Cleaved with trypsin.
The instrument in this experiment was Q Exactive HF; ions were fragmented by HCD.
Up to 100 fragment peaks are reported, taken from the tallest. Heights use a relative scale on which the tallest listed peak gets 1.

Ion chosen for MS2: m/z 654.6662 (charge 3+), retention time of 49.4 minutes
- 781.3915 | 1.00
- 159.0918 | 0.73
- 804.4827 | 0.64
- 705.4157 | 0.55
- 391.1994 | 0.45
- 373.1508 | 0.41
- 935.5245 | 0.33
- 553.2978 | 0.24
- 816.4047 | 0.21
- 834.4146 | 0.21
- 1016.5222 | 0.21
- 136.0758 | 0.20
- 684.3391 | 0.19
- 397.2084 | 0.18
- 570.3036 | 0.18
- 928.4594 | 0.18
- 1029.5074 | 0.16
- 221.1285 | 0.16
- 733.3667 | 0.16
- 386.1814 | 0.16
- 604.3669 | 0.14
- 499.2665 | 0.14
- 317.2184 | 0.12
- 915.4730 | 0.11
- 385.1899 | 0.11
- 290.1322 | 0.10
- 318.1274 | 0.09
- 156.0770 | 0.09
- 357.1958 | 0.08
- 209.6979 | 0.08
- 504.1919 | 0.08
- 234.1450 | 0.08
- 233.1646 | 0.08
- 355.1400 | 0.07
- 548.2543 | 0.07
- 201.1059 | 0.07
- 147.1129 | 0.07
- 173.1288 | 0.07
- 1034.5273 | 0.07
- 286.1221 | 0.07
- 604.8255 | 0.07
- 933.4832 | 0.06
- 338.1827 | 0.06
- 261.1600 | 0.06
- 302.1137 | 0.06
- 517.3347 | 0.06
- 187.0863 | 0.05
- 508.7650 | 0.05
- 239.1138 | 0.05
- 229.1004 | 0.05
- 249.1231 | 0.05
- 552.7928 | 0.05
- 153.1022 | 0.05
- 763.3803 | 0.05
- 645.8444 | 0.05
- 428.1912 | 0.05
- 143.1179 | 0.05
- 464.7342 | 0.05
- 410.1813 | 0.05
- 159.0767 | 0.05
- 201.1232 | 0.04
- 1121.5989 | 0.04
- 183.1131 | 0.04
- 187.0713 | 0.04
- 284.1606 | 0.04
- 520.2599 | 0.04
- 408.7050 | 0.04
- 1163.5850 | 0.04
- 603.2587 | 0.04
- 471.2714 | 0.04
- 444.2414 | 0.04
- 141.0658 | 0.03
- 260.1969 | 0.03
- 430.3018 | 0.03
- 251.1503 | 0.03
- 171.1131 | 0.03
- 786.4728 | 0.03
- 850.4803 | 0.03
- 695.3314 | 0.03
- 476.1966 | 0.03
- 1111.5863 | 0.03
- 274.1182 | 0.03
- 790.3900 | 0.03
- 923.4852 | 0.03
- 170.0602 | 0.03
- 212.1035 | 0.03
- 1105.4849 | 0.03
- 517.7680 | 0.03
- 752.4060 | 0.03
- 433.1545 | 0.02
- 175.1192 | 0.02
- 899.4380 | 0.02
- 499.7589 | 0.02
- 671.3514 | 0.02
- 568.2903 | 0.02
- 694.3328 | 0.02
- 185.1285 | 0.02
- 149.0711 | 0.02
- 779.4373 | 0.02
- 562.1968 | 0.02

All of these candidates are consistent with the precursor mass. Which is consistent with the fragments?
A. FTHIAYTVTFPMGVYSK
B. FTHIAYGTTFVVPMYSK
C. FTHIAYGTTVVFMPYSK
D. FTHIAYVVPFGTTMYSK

Selected: A, FTHIAYTVTFPMGVYSK. Matched b and y fragment ions: 19 for A, 9 for B, 9 for C and 8 for D.

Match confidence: 0.99
Identified fragments:
Imm-Y: 136.0758
y1+: 147.1129
int TV-CO: 173.1288
int TV-H2O: 183.1131
int IA: 185.1285
int PM-CO: 201.1059
int TV: 201.1232
a2+: 221.1285
int PM: 229.1004
y2+: 234.1450
int TH: 239.1138
b2+: 249.1231
int HI: 251.1503
int PMG: 286.1221
int PMGV: 385.1899
b3+: 386.1814
y7++: 391.1994
y3+: 397.2084
b7-H2O++: 408.7050
y8++: 464.7342
a4+: 471.2714
b4+: 499.2665
b9-H2O++: 508.7650
b9++: 517.7680
int PMGVY: 548.2543
y5+: 553.2978
b5+: 570.3036
y6+: 684.3391
b6+: 733.3667
y7-H2O+: 763.3803
y7+: 781.3915
b7-H2O+: 816.4047
b7+: 834.4146
b16-H2O++: 899.4380
b8-H2O+: 915.4730
y8+: 928.4594
b8+: 933.4832
b9-H2O+: 1016.5222
y9+: 1029.5074
b9+: 1034.5273
b10-H2O+: 1163.5850